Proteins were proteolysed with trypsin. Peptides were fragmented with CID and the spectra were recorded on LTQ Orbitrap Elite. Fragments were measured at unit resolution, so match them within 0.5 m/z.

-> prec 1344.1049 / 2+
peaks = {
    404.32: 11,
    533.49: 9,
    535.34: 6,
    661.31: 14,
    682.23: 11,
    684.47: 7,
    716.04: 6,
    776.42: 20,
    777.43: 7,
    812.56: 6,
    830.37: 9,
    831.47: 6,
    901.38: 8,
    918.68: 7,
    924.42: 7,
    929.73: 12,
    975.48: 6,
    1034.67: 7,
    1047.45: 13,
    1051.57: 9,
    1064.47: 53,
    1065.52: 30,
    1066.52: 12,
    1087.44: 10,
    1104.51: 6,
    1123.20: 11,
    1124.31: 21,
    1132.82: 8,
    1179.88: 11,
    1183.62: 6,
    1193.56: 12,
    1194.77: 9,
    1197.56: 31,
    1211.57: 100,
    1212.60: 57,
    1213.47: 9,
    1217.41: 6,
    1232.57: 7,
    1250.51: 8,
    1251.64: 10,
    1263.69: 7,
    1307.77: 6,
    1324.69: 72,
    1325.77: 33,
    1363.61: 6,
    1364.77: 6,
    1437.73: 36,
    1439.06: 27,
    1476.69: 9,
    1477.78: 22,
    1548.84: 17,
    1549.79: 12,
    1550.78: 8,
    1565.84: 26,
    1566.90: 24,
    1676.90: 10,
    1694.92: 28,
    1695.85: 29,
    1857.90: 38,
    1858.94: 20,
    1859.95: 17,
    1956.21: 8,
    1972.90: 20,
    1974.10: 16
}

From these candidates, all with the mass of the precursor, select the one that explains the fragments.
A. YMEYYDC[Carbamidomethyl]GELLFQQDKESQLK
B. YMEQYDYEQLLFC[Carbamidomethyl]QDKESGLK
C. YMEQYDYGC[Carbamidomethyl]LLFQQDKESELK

B - YMEQYDYEQLLFC[Carbamidomethyl]QDKESGLK. The number of matched b and y ions is 11 for A, 18 for B and 10 for C.

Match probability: 0.99
Matched peaks:
y10 1211.57
y11 1324.69
y10 13C 1212.60
y9 1064.47
y15 1857.90
y12 1437.73
y11 13C 1325.77
y9 13C 1065.52
y14 13C 1695.85
y14 1694.92
y13 1565.84
y13 13C 1566.90
y16 1972.90
y7 776.42
y15 13C 1858.94
y13-NH3 1548.84
y6 661.31
y9-NH3 1047.45
y15 2+ 929.73
y10-H2O 1193.56
y13-NH3 13C 1549.79
y4 404.32
y14-H2O 1676.90
b11 1476.69
y5 533.49
b6 830.37
b9 1250.51
y18 2+ 1132.82
y7 13C 777.43
b9-H2O 1232.57
b10 1363.61
b8-H2O 1104.51
b10 13C 1364.77
y11-NH3 1307.77
b4-NH3 535.34
b7-H2O 975.48